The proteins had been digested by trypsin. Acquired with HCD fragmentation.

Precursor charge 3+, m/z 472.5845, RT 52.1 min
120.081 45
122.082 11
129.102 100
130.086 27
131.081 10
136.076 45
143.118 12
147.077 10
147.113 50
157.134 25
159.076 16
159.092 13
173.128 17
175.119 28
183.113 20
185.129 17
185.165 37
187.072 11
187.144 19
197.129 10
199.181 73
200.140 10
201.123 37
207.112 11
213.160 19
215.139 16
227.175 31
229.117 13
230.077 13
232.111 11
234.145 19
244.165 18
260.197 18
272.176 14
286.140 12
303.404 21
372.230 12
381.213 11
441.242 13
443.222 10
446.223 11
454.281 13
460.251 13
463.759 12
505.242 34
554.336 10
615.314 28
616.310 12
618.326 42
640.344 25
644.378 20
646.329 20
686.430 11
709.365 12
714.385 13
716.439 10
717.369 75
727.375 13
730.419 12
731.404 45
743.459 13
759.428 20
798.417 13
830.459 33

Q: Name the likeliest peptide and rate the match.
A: RPISADSAIM(+15.99)NPK
Confidence: 0.99
Other possibilities: none

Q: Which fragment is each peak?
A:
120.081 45 unknown
122.082 11 unknown
129.102 100 y1-H2O
130.086 27 y1-NH3
131.081 10 unknown
136.076 45 unknown
143.118 12 unknown
147.077 10 unknown
147.113 50 y1
157.134 25 unknown
159.076 16 unknown
159.092 13 unknown
173.128 17 unknown
175.119 28 b3-H2O++
183.113 20 unknown
185.129 17 unknown
185.165 37 unknown
187.072 11 unknown
187.144 19 unknown
197.129 10 unknown
199.181 73 unknown
200.140 10 unknown
201.123 37 unknown
207.112 11 unknown
213.160 19 unknown
215.139 16 unknown
227.175 31 unknown
229.117 13 unknown
230.077 13 unknown
232.111 11 unknown
234.145 19 unknown
244.165 18 y2
260.197 18 unknown
272.176 14 unknown
286.140 12 unknown
303.404 21 unknown
372.230 12 unknown
381.213 11 unknown
441.242 13 unknown
443.222 10 unknown
446.223 11 y8++
454.281 13 b4
460.251 13 unknown
463.759 12 unknown
505.242 34 y4
554.336 10 unknown
615.314 28 unknown
616.310 12 unknown
618.326 42 y5
640.344 25 b6
644.378 20 unknown
646.329 20 unknown
686.430 11 unknown
709.365 12 b7-H2O
714.385 13 unknown
716.439 10 unknown
717.369 75 unknown
727.375 13 b7
730.419 12 unknown
731.404 45 unknown
743.459 13 unknown
759.428 20 unknown
798.417 13 b8
830.459 33 unknown